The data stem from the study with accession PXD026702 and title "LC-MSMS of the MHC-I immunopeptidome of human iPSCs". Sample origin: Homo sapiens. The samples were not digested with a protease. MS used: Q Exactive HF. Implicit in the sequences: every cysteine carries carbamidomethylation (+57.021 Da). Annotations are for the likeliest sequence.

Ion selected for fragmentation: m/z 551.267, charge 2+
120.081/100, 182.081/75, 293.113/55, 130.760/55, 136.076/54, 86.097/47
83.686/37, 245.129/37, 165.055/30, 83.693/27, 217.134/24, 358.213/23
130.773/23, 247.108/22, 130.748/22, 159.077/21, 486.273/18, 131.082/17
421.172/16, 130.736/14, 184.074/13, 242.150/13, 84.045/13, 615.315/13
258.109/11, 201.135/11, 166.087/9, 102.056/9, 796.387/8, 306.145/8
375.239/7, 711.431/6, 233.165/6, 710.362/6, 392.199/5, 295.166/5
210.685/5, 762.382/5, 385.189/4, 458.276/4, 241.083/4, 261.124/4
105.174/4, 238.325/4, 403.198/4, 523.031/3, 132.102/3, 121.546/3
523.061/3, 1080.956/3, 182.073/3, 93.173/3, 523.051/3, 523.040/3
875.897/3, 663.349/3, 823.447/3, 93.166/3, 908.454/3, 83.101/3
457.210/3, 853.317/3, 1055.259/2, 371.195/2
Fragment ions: 182.08 = y1, 796.39 = y6, 159.08 = b2, 306.15 = b3, 403.20 = b4, 663.35 = b6, 293.11 = y2-18, 421.17 = y3-18, 385.19 = b4-18, 131.08 = a2, 217.13 = int. FP-28, 242.15 = int. LQ, 245.13 = int. FP, 258.11 = int. QE, 358.21 = int. PFL, 371.20 = int. LQE, 392.20 = int. FPF, 486.27 = int. PFLQ, 615.32 = int. PFLQE, 84.05 = imm. E-18, 86.10 = imm. L/I, 102.06 = imm. E, 120.08 = imm. F, 136.08 = imm. Y
Putative peptide: SAFPFLQEY
Estimated confidence: confident
PTMs: none
Molecular formula: C54H72N10O15
Explained intensity: 61%
From protein: Glutathione S-transferase A4 (GSTA4, O15217)
Residues: 176-184
Taxon: Homo sapiens
Observed mass: 1100.519 Da